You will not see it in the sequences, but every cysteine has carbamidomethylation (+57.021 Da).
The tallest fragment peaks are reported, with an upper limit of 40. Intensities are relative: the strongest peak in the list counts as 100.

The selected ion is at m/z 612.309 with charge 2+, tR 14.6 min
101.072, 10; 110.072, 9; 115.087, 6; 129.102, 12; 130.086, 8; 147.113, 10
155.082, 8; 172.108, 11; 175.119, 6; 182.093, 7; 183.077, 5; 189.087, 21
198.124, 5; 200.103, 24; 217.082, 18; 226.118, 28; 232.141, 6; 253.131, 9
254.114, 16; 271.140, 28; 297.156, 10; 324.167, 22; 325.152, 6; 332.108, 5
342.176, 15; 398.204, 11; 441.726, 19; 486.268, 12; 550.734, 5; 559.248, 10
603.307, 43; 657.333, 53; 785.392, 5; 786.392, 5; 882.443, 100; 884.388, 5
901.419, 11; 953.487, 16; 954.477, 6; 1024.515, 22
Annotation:
mz,ion
175.119,y1
232.141,y2
657.333,y6
785.392,y7
882.443,y8
441.726,y8²⁺
953.487,y9
1024.515,y10
200.103,b2
271.140,b3
342.176,b4
182.093,b2-H2O
183.077,b2-NH3
253.131,b3-H2O
254.114,b3-NH3
324.167,b4-H2O
325.152,b4-NH3
101.072,a1
172.108,a2
603.307,precursor-H2O²⁺
198.124,internal PQ-CO
226.118,internal PQ
297.156,internal APQ
Best hit: QAAAPQPAQEGR 0.99
Elemental formula: C50H82N18O18
Calculated monoisotopic mass: 1222.6054 Da
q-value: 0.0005
Source protein: Dihydrolipoyllysine-residue succinyltransferase component of 2-oxoglutarate dehydrogenase complex (odhB, A0ABX6EHD8)
Location: 165-176
Precursor neutral mass: 1222.603 Da
Order not shown by the fragments: Q1-A2, P7-E10

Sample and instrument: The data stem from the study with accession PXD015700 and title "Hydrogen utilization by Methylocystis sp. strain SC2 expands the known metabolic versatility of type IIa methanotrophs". Source organism: Methylocystis hydrogenophila. The study tests whether the type IIa methanotroph Methylocystis sp. strain SC2 can use hydrogen together with methane to raise biomass and protein yield. Cultures were grown at different CH4/O2 ratios with or without added H2, and their proteomes were compared by label-free proteomics. The sample: strain: SC2; material: cells. The proteins were cleaved with trypsin. MS/MS acquired on Q Exactive.